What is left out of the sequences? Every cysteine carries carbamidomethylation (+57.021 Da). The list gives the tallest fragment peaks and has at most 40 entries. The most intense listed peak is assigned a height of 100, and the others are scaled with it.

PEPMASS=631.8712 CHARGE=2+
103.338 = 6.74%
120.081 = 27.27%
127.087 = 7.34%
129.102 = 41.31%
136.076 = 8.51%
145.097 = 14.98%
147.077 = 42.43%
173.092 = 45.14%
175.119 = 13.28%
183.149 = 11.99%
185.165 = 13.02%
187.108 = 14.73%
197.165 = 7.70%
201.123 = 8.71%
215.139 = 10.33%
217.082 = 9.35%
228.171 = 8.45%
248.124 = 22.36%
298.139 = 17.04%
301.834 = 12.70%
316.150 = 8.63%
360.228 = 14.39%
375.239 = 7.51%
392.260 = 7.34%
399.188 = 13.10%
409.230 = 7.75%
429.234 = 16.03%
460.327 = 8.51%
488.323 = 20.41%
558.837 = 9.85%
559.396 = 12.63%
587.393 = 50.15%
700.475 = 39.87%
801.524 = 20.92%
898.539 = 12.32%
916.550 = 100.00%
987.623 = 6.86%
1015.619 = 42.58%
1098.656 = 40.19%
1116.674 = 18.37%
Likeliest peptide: KVFIVLTDVTAG
How sure: 99%
Could also be: none
Theoretical neutral mass: 1261.7282 Da
Residues the ladder does not order: K1-V2, A11-G12
Labelled peaks:
  147.077 y2 +AG
  248.124 y3 +T
  228.171 b2 +KV
  375.239 b3 +F
  488.323 b4 +I
  587.393 b5 +V
  700.475 b6 +L
  801.524 b7 +T
  916.550 b8 +D
  1015.619 b9 +V
  1116.674 b10 +T
  558.837 b10^2+
  392.260 b7-18^2+
  898.539 b8-18
  1098.656 b10-18
  460.327 a4
  559.396 a5
  987.623 a9
  145.097 internal TA-28
  173.092 internal TA
  201.123 internal VT
  215.139 internal LT
  217.082 internal TD
  298.139 internal TDV-18
  316.150 internal TDV
  360.228 internal VFI
  429.234 internal VLTD
  120.081 imm(F)

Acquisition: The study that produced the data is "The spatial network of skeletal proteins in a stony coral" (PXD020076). The sample originates from Stylophora pistillata. The protein sample was treated with trypsin for digestion. Instrument = Q Exactive HF.